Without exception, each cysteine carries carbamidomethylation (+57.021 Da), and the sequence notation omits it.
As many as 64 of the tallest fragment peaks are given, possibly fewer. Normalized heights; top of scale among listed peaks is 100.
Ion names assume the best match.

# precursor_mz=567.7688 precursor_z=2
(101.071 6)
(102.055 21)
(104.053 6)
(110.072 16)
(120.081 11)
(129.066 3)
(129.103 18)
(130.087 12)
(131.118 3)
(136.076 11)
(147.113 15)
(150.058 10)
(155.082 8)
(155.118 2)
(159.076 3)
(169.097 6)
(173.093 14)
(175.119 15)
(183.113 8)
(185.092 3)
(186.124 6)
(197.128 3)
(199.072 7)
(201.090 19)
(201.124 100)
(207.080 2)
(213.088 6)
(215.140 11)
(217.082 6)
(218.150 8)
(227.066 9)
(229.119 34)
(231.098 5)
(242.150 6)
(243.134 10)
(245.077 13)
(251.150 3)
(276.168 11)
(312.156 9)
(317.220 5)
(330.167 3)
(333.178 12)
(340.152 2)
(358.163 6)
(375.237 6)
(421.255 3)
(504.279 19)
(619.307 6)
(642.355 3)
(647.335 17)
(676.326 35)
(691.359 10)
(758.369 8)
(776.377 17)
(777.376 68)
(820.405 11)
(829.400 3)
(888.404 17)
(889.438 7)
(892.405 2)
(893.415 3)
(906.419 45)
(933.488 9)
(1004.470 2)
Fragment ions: y1 +R 175.119, y2 +T 276.168, y3 +V 375.237, y4 +E 504.279, y5 +D 619.307, y6 +G 676.326, y7 +T 777.376, y8 +E 906.419, b2 +DL 229.119, b3 +E 358.163, y8-H2O 888.404, b3-H2O 340.152, a2 201.124, a3 330.167, internal TG 159.076, internal ET-H2O 213.088, internal LE-CO 215.140, internal DE-CO 217.082, internal DE-H2O 227.066, internal ET 231.098, internal LE 243.134, internal DE 245.077, imm(E) 102.055
Likeliest peptide: DLETGDEVTR [secure]
Mass error: +2.6 ppm | Share of listed intensity explained: 58% | Precursor neutral mass: 1133.523 Da | Residues whose order the peaks leave open: D1-L2

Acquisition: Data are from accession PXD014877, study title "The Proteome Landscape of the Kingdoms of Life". Recorded for this sample: organism: Gallus gallus; fraction: high-pH fraction 7. Cleavage enzyme: trypsin. The peptide ions were fragmented by HCD; the mass spectrometer was Q Exactive.